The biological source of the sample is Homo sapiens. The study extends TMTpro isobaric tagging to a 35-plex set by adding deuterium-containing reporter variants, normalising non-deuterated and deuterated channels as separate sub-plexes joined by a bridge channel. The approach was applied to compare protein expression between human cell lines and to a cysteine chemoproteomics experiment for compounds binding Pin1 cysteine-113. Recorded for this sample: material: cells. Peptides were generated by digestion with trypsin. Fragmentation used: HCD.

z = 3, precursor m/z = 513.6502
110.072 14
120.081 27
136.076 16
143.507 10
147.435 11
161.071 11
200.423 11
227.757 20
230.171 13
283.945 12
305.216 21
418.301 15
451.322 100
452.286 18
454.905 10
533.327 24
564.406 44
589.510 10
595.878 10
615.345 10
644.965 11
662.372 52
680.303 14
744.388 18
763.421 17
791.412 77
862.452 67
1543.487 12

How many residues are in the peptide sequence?
The peptide has 8 residues.

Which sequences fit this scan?
(tmtpro)-LDEEALLK(tmtpro)
Probability: 99%
Runners-up: -

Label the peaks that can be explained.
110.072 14 n/a
120.081 27 n/a
136.076 16 n/a
143.507 10 n/a
147.435 11 n/a
161.071 11 n/a
200.423 11 n/a
227.757 20 n/a
230.171 13 n/a
283.945 12 n/a
305.216 21 whole tag
418.301 15 b1
451.322 100 y1
452.286 18 n/a
454.905 10 n/a
533.327 24 b2
564.406 44 y2
589.510 10 n/a
595.878 10 n/a
615.345 10 n/a
644.965 11 n/a
662.372 52 b3
680.303 14 n/a
744.388 18 n/a
763.421 17 a4
791.412 77 b4
862.452 67 b5
1543.487 12 n/a

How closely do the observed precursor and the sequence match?
From the calculated m/z, 513.6477, an error of +4.9 ppm follows.

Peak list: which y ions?
y1 and y2.

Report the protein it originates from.
U4/U6.U5 tri-snRNP-associated protein 1 (SART1, O43290), residues 750 to 757.

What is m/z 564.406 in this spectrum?
The signal at m/z 564.406 is annotated y2: the last 2 residues (LK), charge 1+.